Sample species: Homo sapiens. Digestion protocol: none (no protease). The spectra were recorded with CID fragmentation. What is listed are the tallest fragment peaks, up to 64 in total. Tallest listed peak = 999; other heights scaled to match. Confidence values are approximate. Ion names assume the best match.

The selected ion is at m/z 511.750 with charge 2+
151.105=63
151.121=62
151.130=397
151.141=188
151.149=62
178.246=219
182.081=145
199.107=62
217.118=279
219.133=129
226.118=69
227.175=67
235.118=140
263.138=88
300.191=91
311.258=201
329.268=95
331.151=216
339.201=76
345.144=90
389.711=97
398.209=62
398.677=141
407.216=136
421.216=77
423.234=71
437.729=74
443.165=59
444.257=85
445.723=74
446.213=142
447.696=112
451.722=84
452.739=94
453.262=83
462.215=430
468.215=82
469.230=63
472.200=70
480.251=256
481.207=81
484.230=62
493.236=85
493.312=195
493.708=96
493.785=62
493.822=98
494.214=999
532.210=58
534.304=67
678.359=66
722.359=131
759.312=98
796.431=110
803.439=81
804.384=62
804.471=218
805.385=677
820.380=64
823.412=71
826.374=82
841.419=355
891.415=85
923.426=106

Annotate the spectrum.
182.08 y1+
345.14 y2+
826.37 y7+
923.43 y8+
462.22 y8++
421.22 b4+
534.30 b5+
678.36 b7+
841.42 b8+
823.41 b8-H2O+

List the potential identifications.
VPSHLGSYY
Match confidence: 0.99

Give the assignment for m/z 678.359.
The ion observed at m/z 678.359 is b7+. It represents the first 7 residues (VPSHLGS), charge 1+.

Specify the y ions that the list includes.
y1, y2, y7 and y8.

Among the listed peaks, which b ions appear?
b4, b5, b7 and b8.